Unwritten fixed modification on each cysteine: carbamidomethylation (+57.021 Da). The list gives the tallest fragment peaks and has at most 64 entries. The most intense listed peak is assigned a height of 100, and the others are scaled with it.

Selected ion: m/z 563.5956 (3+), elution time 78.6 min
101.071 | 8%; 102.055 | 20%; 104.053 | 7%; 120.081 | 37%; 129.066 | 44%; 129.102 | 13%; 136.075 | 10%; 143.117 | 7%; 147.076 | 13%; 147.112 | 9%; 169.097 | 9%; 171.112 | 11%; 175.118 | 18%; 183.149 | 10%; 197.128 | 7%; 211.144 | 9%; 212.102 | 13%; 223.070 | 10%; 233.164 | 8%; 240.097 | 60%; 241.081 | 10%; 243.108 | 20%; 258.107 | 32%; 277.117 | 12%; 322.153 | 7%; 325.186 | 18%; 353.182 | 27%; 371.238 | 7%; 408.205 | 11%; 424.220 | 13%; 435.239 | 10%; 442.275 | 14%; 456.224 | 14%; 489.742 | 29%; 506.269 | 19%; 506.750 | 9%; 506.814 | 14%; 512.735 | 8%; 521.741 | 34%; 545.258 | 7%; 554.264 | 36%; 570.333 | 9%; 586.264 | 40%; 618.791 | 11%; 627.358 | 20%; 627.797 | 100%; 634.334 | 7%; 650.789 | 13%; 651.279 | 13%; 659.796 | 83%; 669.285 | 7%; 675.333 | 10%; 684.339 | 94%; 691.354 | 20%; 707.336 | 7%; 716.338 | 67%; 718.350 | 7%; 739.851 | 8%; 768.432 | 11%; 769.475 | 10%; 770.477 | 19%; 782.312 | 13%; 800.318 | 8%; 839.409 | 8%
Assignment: EQIFEMPTGGAAIM[Oxidation]R and a sodium ion in place of a proton (+21.982 Da), position not fixed by the fragments - strong
Observed mass: 1687.765 Da
Annotation: 627.797: y12-CH4SO²⁺, 684.339: y13-CH4SO²⁺, 659.796: y12²⁺, 716.338: y13²⁺, 240.097: b2-H2O, 129.066: int(GA), 586.264: y11²⁺, 120.081: imm(F), 554.264: y11-CH4SO²⁺, 258.107: b2, 353.182: b3-H2O, 627.358: y7-CH4SO, 102.055: a1, 691.354: y7, 506.269: y4, 175.118: y1, 442.275: y4-CH4SO, 782.312: b6-H2O, 650.789: y12-H2O²⁺, 651.279: b5-H2O, 241.081: b2-NH3, 435.239: y3, 570.333: y6-CH4SO, 800.318: b6, 101.071: imm(Q), 669.285: b5, 322.153: y2, 104.053: imm(M), 634.334: y6, 371.238: y3-CH4SO, 707.336: y13-H2O²⁺

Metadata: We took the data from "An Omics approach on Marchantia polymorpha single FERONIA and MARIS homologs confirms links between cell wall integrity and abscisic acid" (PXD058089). Species: Marchantia polymorpha. Sample conditions: run type: fraction series; material: thallus with rhizoids; pooled conditions: Tak-1, Tak-2, Mpfer-1, Mpmri-1; extract: strong cation exchange fractionation; fraction: SCX fraction 6. Digestion enzyme: trypsin. Mass spectrometer: Q Exactive Plus. Fragmentation method: HCD.